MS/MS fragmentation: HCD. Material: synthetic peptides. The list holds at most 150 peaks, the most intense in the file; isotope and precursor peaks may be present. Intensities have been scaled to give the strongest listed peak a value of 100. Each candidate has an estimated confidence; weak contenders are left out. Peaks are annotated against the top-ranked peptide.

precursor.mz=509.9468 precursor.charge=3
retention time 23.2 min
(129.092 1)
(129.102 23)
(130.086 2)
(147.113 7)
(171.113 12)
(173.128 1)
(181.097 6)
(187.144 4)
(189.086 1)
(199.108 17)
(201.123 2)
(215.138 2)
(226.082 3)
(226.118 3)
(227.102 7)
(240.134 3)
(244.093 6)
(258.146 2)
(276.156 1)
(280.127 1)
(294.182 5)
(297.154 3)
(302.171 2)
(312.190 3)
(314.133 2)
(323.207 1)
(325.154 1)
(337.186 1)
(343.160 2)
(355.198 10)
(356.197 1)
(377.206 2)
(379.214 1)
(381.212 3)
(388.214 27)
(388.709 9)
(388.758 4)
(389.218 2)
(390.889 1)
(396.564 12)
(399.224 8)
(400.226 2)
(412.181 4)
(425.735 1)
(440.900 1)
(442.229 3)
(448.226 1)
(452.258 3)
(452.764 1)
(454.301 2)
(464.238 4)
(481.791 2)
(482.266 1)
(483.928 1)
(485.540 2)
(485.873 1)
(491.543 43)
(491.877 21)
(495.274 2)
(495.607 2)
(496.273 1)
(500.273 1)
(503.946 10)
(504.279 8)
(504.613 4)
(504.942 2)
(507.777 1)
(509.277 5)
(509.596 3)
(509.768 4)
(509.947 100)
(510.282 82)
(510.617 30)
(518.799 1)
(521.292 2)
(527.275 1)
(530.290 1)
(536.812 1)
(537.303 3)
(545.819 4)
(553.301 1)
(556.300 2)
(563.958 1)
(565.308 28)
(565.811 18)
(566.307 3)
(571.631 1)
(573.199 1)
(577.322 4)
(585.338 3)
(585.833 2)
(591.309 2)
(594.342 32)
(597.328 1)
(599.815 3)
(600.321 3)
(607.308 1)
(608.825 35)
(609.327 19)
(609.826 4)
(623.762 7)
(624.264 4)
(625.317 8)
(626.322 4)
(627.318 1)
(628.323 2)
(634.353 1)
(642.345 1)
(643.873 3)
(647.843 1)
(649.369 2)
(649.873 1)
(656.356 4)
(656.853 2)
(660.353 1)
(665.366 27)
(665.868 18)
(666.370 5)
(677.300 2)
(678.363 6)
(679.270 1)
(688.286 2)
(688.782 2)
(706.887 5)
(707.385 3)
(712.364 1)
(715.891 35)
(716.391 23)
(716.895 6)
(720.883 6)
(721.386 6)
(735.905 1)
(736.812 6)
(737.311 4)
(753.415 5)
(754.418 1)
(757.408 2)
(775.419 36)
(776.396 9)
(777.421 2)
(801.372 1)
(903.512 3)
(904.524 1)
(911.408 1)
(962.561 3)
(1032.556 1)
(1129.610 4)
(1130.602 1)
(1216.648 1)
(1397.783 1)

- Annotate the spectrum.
  y1-H2O (129.102); y1-NH3 (130.086); y1 (147.113); a2 (171.113); int. IS-CO (173.128); b2-H2O (181.097); int. TI-CO (187.144); int. ST (189.086); b2 (199.108); int. IS (201.123); int. TI (215.138); int. PE (227.102); y2-H2O (258.146); y2 (276.156); b3-H2O (294.182); int. TIS (302.171); b3 (312.190); int. SPE (314.133); int. PEK-H2O (337.186); int. PEK (355.198); y3 (377.206); b4-H2O (381.212); y7 2+ (388.214); b4 (399.224); b4 isotope (400.226); b8 2+ (425.735); int. SPEK (442.229); y8 2+ (452.258); y8 2+ isotope (452.764); y4 (464.238); int. PTIST (500.273); precursor-H2O 3+ (503.946); precursor-H2O 3+ isotope (504.279); precursor-H2O 3+ 2nd isotope (504.613); y9-H2O 2+ (507.777); precursor 3+ (509.947); precursor 3+ isotope (510.282); precursor 3+ 2nd isotope (510.617); int. PEKPT (553.301); y10-H2O 2+ (556.300); y10 2+ (565.308); y10 2+ isotope (565.811); y10 2+ 2nd isotope (566.307); y5 (577.322); a6 (597.328); y11-H2O 2+ (599.815); y11-H2O 2+ isotope (600.321); b6-H2O (607.308); y11 2+ (608.825); y11 2+ isotope (609.327); y11 2+ 2nd isotope (609.826); b6 (625.317); b6 isotope (626.322); y12-H2O 2+ (656.356); y12-H2O 2+ isotope (656.853); y6-H2O (660.353); y12 2+ (665.366); y12 2+ isotope (665.868); y12 2+ 2nd isotope (666.370); y6 (678.363); y13-H2O 2+ (706.887); y13-H2O 2+ isotope (707.385); y13 2+ (715.891); y13 2+ isotope (716.391); y13 2+ 2nd isotope (716.895); b7 (753.415); b7 isotope (754.418); y7-H2O (757.408); y7 (775.419); y8 (903.512); y8 isotope (904.524); y9 (1032.556); y10 (1129.610); y11 (1216.648)

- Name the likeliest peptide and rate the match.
  PTISPEKPTISTEK (very strong, 99%)

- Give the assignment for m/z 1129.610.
  m/z 1129.610 is due to y10, that is, the last 10 residues (PEKPTISTEK), charge 1+.